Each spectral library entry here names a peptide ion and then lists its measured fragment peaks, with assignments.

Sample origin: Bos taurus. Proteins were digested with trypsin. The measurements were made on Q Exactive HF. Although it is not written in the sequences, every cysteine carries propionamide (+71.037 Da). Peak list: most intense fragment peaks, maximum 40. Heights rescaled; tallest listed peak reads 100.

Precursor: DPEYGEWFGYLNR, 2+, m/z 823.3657
```
120.081 <12.8> <imm F>
126.833 <4.1>
129.102 <5.1>
136.076 <10.7> <imm Y>
159.092 <6.2> <imm W>
175.119 <12.0> <y1>
185.092 <35.4> <a2>
187.071 <5.4> <internal GE>
187.143 <4.3>
195.076 <7.7> <b2-H2O>
199.107 <7.6> <internal PE-CO>
201.123 <4.0>
213.087 <41.8> <b2>
227.102 <21.1> <internal PE>
272.134 <5.3> <y2-NH3>
289.162 <9.4> <y2>
314.135 <5.4> <a3>
324.118 <17.8> <b3-H2O>
342.129 <90.7> <b3>
350.134 <5.5> <internal EYG>
390.166 <4.9> <internal PEY>
402.245 <11.1> <y3>
477.200 <11.3> <a4>
505.190 <9.7> <b4>
562.210 <10.6> <b5>
565.312 <7.3> <y4>
576.233 <4.6> <internal PEYGE>
622.330 <47.0> <y5>
691.253 <13.9> <b6>
765.852 <4.1> <y12++>
769.399 <41.8> <y6>
877.338 <4.0> <b7>
883.464 <5.2>
955.478 <54.1> <y7>
1084.521 <22.2> <y8>
1124.518 <4.4> <y9-NH3>
1141.542 <100.0> <y9>
1304.605 <49.3> <y10>
1433.658 <11.9> <y11>
1434.641 <8.0>
```
Chance of being right: 99%